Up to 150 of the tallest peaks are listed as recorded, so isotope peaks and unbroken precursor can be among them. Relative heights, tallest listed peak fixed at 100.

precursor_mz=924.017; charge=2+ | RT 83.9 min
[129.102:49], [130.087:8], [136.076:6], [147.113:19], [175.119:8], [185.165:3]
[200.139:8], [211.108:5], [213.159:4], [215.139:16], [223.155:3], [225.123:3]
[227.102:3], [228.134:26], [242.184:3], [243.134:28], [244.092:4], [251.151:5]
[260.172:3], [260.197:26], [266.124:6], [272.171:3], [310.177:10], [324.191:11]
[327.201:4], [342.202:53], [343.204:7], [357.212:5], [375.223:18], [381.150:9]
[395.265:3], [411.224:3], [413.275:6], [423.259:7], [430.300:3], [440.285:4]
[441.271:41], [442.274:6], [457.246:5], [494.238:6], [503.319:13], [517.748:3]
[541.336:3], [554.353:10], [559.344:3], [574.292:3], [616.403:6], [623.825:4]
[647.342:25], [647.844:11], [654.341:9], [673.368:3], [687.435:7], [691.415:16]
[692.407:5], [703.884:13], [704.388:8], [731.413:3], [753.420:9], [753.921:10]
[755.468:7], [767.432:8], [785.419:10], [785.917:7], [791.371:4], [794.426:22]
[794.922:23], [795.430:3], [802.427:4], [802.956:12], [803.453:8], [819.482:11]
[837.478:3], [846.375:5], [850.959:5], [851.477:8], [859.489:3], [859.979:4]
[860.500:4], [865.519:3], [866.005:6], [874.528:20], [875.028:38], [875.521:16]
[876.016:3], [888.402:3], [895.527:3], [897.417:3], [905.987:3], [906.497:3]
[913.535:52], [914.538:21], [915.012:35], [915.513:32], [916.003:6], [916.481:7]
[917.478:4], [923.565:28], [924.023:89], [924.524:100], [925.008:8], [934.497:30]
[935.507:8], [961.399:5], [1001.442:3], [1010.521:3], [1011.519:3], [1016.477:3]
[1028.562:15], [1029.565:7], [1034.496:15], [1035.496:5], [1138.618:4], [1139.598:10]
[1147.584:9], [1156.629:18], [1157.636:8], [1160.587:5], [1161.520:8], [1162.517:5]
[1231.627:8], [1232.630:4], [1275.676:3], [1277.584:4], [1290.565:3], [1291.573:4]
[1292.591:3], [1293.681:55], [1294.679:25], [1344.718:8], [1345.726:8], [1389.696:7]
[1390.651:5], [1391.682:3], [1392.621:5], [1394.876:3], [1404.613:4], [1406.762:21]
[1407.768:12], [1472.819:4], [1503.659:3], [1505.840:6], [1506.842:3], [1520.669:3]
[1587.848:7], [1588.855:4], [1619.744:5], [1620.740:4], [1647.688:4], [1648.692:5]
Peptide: EIVVIHQDPEALKDIK - almost certain, 99%
Mods: none
Molecular formula: C83H139N21O26
Calculated monoisotopic mass: 1846.0200 Da
Matched intensity: 74%
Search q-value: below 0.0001
From protein: Isoleucine--tRNA ligase, cytoplasmic (IARS1, P41252)
Protein positions: 849-864
Taxon: Homo sapiens
Stretches of unproven order: P9-E10
Matched peaks: 129.102 (y1-18) | 130.087 (y1-17) | 147.113 (y1) | 185.165 (int. IV-28) | 213.159 (int. IV) | 215.139 (a2) | 223.155 (int. IH-28) | 225.123 (b2-18) | 227.102 (int. PE) | 242.184 (y2-18) | 243.134 (b2) | 244.092 (int. QD) | 251.151 (int. IH) | 260.197 (y2) | 266.124 (int. HQ) | 324.191 (b3-18) | 342.202 (b3) | 343.204 (b3 iso1) | 357.212 (y3-18) | 375.223 (y3) | 381.150 (int. HQD) | 411.224 (int. PEAL) | 413.275 (a4) | 423.259 (b4-18) | 441.271 (b4) | 442.274 (b4 iso1) | 494.238 (int. IHQD) | 503.319 (y4) | 554.353 (b5) | 616.403 (y5) | 647.342 (y11^2) | 647.844 (y11^2 iso1) | 654.341 (int. PEALKD) | 687.435 (y6) | 691.415 (b6) | 703.884 (y12^2) | 704.388 (y12^2 iso1) | 753.420 (y13^2) | 753.921 (y13^2 iso1) | 785.419 (b14-18^2) | 785.917 (b14-18^2 iso1) | 794.426 (b14^2) | 794.922 (b14^2 iso1) | 795.430 (b14^2 iso2) | 802.956 (y14^2) | 803.453 (y14^2 iso1) | 819.482 (b7) | 850.959 (b15^2) | 859.489 (y15^2) | 895.527 (y8-18) | 913.535 (y8) | 914.538 (y8 iso1) | 915.012 (parent-18^2) | 915.513 (parent-18^2 iso1) | 916.481 (b8-18) | 917.478 (b8-18 iso1) | 924.023 (parent^2) | 924.524 (parent^2 iso1) | 934.497 (b8) | 935.507 (b8 iso1) | 1028.562 (y9) | 1029.565 (y9 iso1) | 1138.618 (y10-18) | 1139.598 (y10-17) | 1156.629 (y10) | 1157.636 (y10 iso1) | 1160.587 (b10) | 1231.627 (b11) | 1232.630 (b11 iso1) | 1275.676 (y11-18) | 1293.681 (y11) | 1294.679 (y11 iso1) | 1344.718 (b12) | 1345.726 (b12 iso1) | 1406.762 (y12) | 1407.768 (y12 iso1) | 1472.819 (b13) | 1505.840 (y13) | 1506.842 (y13 iso1) | 1587.848 (b14) | 1588.855 (b14 iso1)

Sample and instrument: The study's record names Homo sapiens and Mus musculus. enzyme=trypsin. Mass spectrometer: Q Exactive.